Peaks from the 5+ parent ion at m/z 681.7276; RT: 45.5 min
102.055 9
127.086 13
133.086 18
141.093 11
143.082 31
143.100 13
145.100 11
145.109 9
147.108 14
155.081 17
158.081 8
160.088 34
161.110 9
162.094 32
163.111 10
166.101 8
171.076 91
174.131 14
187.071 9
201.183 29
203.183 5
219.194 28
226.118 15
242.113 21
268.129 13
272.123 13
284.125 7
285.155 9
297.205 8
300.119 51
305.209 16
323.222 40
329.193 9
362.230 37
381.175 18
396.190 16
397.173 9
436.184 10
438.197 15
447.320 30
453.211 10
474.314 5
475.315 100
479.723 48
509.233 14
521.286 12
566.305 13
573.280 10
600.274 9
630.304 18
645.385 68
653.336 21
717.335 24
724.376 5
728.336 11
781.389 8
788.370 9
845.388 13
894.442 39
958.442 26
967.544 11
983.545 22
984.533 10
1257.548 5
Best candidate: (itraq8)-GLP(ox)GPP(ox)GAP(ox)GPQGFQGPPGEP(ox)GEP(ox)GASGPM(ox)GPR
Confidence in the match: 0.15
Alternative assignments: (itraq8)-GLP(ox)GPP(ox)GAPGPQGFQGPP(ox)GEP(ox)GEP(ox)GASGPM(ox)GPR, 0.15
Localization is not certain.
Assignments for the first candidate: 102.055 immonium E | 242.113 P(ox)GA internal | 268.129 P(ox)GP internal | 284.125 PGE internal | 300.119 GEP(ox) internal | 305.209 intact tag | 329.193 y3+ | 362.230 b1+ | 381.175 P(ox)GPP(ox) internal | 396.190 P(ox)GPQ internal | 397.173 PGEP(ox) internal | 438.197 P(ox)GPP(ox)G internal | 447.320 a2+ | 453.211 P(ox)GPQG internal | 475.315 b2+ | 479.723 y10++ | 509.233 P(ox)GPP(ox)GA internal | 566.305 y6-CH4SO+ | 573.280 y5+ | 600.274 P(ox)GPQGF internal | 630.304 y6+ | 645.385 b4+ | 653.336 y7-CH4SO+ | 717.335 y7+ | 724.376 y8-CH4SO+ | 781.389 y9-CH4SO+ | 788.370 y8+ | 845.388 y9+ | 894.442 y10-CH4SO+ | 958.442 y10+ | 983.545 b8+ | 1257.548 y13+

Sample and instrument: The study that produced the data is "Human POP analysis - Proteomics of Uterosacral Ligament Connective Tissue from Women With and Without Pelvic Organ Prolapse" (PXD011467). Source species: Homo sapiens. Recorded for this sample: material: uterosacral ligament connective tissue. Proteolysis: trypsin. The instrument used was Q Exactive.